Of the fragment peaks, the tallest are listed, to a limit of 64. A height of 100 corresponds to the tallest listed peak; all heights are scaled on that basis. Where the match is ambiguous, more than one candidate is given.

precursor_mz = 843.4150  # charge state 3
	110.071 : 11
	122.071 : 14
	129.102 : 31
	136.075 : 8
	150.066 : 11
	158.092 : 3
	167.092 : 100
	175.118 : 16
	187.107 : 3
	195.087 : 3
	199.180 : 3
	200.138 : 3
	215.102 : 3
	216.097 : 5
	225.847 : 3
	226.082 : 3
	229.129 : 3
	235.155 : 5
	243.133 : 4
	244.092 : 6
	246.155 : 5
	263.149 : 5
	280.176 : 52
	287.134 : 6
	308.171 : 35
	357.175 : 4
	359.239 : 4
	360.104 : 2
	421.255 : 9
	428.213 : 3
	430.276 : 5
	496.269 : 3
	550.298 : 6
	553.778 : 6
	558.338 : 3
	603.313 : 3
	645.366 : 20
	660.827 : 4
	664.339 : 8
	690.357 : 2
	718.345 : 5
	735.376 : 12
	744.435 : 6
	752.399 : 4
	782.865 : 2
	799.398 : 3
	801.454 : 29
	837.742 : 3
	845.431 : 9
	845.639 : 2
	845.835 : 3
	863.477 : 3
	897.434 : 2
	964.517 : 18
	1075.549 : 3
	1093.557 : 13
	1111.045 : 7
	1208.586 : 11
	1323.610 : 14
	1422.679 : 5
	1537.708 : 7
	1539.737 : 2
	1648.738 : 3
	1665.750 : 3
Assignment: [+57.0215]-HIIENAKQDVDDEYGVSQALAR (0.50); alternatively H[+57.0215]IIENAKQDVDDEYGVSQALAR (0.35)
From protein: SWI/SNF-related matrix-associated actin-dependent regulator of chromatin subfamily A member 4 (SMARCA4, P51532); Taxon: Homo sapiens
Assignments for the first candidate:
mz,ion
167.092,a1
280.176,a2
308.171,b2
801.454,y8
645.366,y6
964.517,y9
175.118,y1
1323.610,y12
1093.557,y10
735.376,b6
110.071,imm(H)
1208.586,y11
421.255,b3
136.075,imm(Y)
664.339,b5
1111.045,y20^2
1537.708,y14
550.298,b4
244.092,internal EN
744.435,y7
287.134,internal SQA
553.778,b9^2
1422.679,y13
246.155,y2
216.097,internal SQ
430.276,y4
718.345,b12^2
243.133,internal IE
660.827,b11^2
357.175,internal IEN
359.239,y3
158.092,y1-17
837.742,precursor-17^3
1665.750,y15
496.269,b8^2
187.107,internal VS
863.477,b7
558.338,y5
200.138,internal AK
195.087,b1
229.129,y2-17
1648.738,y15-17
226.082,internal EN-18
603.313,b10^2
428.213,internal IENA
215.102,internal DV
1075.549,y10-18
360.104,internal DDE
782.865,b13^2
897.434,y16^2

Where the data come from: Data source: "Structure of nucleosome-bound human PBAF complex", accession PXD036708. Sample: Homo sapiens. The sample: strain: Expi293F; material: purified recombinant PBAF complex bound to acetylated nucleosome; treatment: DSS cross-linking with ADP-BeF3. Enzyme used for proteolysis: trypsin. Instrument and fragmentation method: Q Exactive, HCD.